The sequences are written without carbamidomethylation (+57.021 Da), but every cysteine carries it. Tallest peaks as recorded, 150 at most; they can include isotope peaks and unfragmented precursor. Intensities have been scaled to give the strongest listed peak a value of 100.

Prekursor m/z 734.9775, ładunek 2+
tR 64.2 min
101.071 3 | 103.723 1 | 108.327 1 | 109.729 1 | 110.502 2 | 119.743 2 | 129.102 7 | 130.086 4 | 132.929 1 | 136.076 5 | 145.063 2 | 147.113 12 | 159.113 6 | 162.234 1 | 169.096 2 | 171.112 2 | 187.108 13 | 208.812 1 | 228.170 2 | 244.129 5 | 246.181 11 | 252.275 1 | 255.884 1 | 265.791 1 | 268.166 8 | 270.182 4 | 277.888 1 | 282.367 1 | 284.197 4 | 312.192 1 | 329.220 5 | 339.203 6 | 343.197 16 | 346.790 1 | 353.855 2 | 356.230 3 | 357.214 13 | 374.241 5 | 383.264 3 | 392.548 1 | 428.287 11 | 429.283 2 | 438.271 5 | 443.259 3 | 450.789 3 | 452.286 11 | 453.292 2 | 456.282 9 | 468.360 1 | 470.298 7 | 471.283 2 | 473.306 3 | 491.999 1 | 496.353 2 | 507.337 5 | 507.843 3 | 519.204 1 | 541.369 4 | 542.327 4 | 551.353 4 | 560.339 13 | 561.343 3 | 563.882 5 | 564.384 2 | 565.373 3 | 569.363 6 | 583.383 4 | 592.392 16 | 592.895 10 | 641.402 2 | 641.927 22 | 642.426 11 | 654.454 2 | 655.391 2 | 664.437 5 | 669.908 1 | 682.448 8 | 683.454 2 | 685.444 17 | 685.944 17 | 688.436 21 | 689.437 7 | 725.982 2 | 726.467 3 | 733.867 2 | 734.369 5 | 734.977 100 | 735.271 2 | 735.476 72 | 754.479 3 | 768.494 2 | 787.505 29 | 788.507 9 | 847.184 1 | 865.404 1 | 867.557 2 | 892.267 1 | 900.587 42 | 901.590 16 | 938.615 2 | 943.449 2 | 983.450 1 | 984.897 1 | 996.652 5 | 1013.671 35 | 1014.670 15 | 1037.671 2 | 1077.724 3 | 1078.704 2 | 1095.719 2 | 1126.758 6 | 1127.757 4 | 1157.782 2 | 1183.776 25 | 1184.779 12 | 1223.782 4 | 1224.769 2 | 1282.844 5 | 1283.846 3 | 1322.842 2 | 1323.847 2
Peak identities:
147.113 → y1+ +K
246.181 → y2+ +V
374.241 → y3+ +Q
473.306 → y4+ +V
560.339 → y5+ +S
688.436 → y6+ +K
787.505 → y7+ +V
900.587 → y8+ +L
1013.671 → y9+ +L
507.337 → y9++
1126.758 → y10+ +L
563.882 → y10++
1183.776 → y11+ +G
592.392 → y11++
1282.844 → y12+ +V
641.927 → y12++
685.444 → y13++ +S
187.108 → b2+ +VS
343.197 → b4+ +VG
456.282 → b5+ +L
569.363 → b6+ +L
682.448 → b7+ +L
996.652 → b10+ +VKS
1095.719 → b11+ +V
1223.782 → b12+ +Q
1322.842 → b13+ +V
129.102 → y1-H2O+
130.086 → y1-NH3+
228.170 → y2-H2O+
356.230 → y3-H2O+
357.214 → y3-NH3+
542.327 → y5-H2O+
583.383 → y11-H2O++
169.096 → b2-H2O+
268.166 → b3-H2O+
438.271 → b5-H2O+
551.353 → b6-H2O+
664.437 → b7-H2O+
159.113 → a2+
428.287 → a5+
541.369 → a6+
654.454 → a7+
726.467 → precursor-NH3++
734.977 → precursor++
171.112 → internal GL
244.129 → internal SVG
270.182 → internal VGL
284.197 → internal GLL
383.264 → internal VGLL
443.259 → internal KSVQ
101.071 → immonium Q
507.843 → y9++ 13C
561.343 → y5+ 13C
564.384 → y10++ 13C
592.895 → y11++ 13C
642.426 → y12++ 13C
683.454 → b7+ 13C
685.944 → y13++ 13C
689.437 → y6+ 13C
735.476 → precursor++ 13C
788.507 → y7+ 13C
901.590 → y8+ 13C
1014.670 → y9+ 13C
1127.757 → y10+ 13C
1184.779 → y11+ 13C
1283.846 → y12+ 13C
1323.847 → b13+ 13C
First choice: VSVGLLLVKSVQVK
Reliability: 99%
Also possible: none in contention
Mods: none | Formula: C68H125N17O18 | Theoretical neutral mass: 1467.9389 Da | Mass error: +1.1 ppm | From protein: Pancreatic adenocarcinoma up-regulated factor (ZG16B, Q96DA0) | Taxon: Homo sapiens | Observed mass: 1467.940 Da | Stretches of unproven order: none

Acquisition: Sampled organism(s): Homo sapiens. Peptides were produced with trypsin as the protease. The fragments were produced by HCD.